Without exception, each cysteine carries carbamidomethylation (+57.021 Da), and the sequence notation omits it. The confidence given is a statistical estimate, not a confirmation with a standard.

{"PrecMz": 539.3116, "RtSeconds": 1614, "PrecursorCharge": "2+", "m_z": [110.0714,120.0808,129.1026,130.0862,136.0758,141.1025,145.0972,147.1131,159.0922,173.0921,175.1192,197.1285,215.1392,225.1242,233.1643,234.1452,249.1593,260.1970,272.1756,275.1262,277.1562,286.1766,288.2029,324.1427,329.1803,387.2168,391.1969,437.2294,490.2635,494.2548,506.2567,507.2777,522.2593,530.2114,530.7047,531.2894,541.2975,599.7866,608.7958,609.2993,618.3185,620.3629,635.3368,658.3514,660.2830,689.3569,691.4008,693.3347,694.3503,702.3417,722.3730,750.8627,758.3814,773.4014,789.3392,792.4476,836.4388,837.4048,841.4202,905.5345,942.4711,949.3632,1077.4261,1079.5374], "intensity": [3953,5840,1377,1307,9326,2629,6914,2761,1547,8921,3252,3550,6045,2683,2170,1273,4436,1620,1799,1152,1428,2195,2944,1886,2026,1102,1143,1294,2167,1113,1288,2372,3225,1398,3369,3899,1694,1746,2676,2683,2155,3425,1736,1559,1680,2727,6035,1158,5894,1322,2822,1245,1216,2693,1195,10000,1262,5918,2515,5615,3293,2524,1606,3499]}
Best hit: TALTALSSVSK (confident, 99%)
PTMs: none
Precursor mass error: +0.8 ppm
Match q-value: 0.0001
Residues the ladder does not order: T1-A2, S7-V9
Peak labels:
- 129.1026: y1-H2O+
- 130.0862: y1-NH3+
- 145.0972: a2+
- 147.1131: y1+
- 173.0921: b2+
- 234.1452: y2+
- 286.1766: b3+
- 507.2777: y5+
- 620.3629: y6+
- 691.4008: y7+
- 792.4476: y8+
- 905.5345: y9+
Likely interfering peptide: HVVGFLGGSAAQVSER (3+), giving y1+ 175.1192, y3+ 391.1969, y4+ 490.2635, y5+ 618.3185, y6+ 689.3569

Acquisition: Sample source (organism): Scophthalmus maximus. The sample: material: liver lipid droplets; time: 48 hours post-injection; treatment: PBS injection (control). Digest: trypsin. Fragmentation: HCD; instrument: Q Exactive HF.